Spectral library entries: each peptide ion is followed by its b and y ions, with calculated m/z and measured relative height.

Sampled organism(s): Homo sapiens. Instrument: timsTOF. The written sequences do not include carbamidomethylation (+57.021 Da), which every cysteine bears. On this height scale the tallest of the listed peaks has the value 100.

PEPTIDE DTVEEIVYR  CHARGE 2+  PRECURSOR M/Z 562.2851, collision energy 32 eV
	338.182:31 (y2)
	437.251:36 (y3)
	445.193:54 (b4)
	550.335:55 (y4)
	574.235:13 (b5)
	679.377:40 (y5)
	808.420:100 (y6)
	907.488:36 (y7)

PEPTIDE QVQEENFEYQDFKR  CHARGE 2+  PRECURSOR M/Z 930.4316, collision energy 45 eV
	356.193:100 (b3)
	565.309:86 (y4)
	693.368:51 (y5)
	856.431:33 (y6)
	985.474:55 (y7)
	1132.542:99 (y8)

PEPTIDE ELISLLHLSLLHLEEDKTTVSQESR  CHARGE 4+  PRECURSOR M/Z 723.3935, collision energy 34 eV
	519.252:21 (y4)
	705.353:46 (y6)
	806.477:100 (b7)
	907.448:31 (y8)
	1043.045:47 (y18^2+)

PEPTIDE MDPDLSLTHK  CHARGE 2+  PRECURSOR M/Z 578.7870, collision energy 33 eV
	459.154:100 (b4)
	498.303:68 (y4)
	585.336:100 (y5)
	698.420:55 (y6)
	813.446:47 (y7)
	910.499:58 (y8)
	1010.461:62 (b9)
	1025.526:47 (y9)

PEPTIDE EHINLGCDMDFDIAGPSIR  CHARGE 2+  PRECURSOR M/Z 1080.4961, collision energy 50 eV
	267.109:26 (b2)
	288.203:12 (y2)
	380.193:76 (b3)
	472.288:33 (y4)
	494.236:83 (b4)
	529.309:100 (y5)
	600.346:42 (y6)
	607.320:84 (b5)
	664.341:46 (b6)
	713.430:49 (y7)
	824.372:45 (b7)
	828.457:4 (y8)
	939.399:33 (b8)
	975.526:21 (y9)
	1070.439:30 (b9)
	1090.553:21 (y10)
	1185.466:29 (b10)
	1221.593:55 (y11)
	1336.620:43 (y12)
	1496.651:22 (y13)
	1553.672:23 (y14)
	1631.683:10 (b14)
	1666.756:11 (y15)

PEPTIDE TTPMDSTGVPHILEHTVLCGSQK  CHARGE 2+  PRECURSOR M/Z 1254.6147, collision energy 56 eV
	362.203:100 (y3)
	419.225:77 (y4)
	431.196:46 (b4)
	546.223:96 (b5)
	579.255:16 (y5)
	633.255:93 (b6)
	890.392:81 (b9)
	1029.515:37 (y9)

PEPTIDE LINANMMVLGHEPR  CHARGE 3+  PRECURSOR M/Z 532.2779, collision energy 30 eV
	227.175:53 (b2)
	272.172:43 (y2)
	341.218:35 (b3)
	354.693:100 (y6^2+)
	469.747:35 (y8^2+)
	535.268:19 (y9^2+)
	538.273:41 (y4)
	592.289:79 (y10^2+)
	595.295:45 (y5)
	627.808:53 (y11^2+)
	684.829:51 (y12^2+)
	708.379:37 (y6)
	741.371:19 (y13^2+)
	807.447:49 (y7)
	938.488:41 (y8)
	1069.528:28 (y9)
	1183.571:15 (y10)

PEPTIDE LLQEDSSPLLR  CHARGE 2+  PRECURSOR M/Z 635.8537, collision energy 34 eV
	498.340:100 (y4)
	585.372:99 (y5)
	672.404:78 (y6)
	787.431:87 (y7)
	916.473:41 (y8)
	1044.532:85 (y9)
	1157.616:52 (y10)

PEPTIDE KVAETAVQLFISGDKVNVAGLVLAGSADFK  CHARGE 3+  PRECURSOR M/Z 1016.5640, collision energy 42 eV
	428.250:10 (b4)
	529.298:74 (b5)
	600.335:60 (b6)
	624.299:84 (y6)
	699.404:91 (b7)
	730.393:41 (b14^2+)
	907.488:100 (y9)
	981.039:44 (y20^2+)
	1054.573:60 (y21^2+)
	1077.594:53 (y11)
	1087.615:51 (b10)
	1120.636:59 (b22^2+)
	1177.178:68 (b23^2+)
	1361.742:22 (y14)
	1460.295:77 (y29^2+)

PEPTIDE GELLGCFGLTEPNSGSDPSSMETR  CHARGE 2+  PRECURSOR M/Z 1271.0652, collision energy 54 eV
	405.209:64 (y3)
	413.239:42 (b4)
	536.250:86 (y4)
	623.282:83 (y5)
	630.292:30 (b6)
	777.360:22 (b7)
	807.367:100 (y7)
	834.381:53 (b8)
	947.466:75 (b9)
	1066.447:52 (y10)
	1153.479:38 (y11)
	1177.556:56 (b11)
	1364.575:60 (y13)
	1493.617:17 (y14)

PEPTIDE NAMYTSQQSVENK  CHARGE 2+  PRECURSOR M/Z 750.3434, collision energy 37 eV
	390.198:51 (y3)
	480.191:80 (b4)
	576.299:48 (y5)
	581.239:88 (b5)
	704.357:68 (y6)
	796.329:100 (b7)
	832.416:79 (y7)
	919.448:60 (y8)
	924.388:67 (b8)
	1020.496:69 (y9)
	1110.488:57 (b10)
	1183.559:37 (y10)
	1314.599:83 (y11)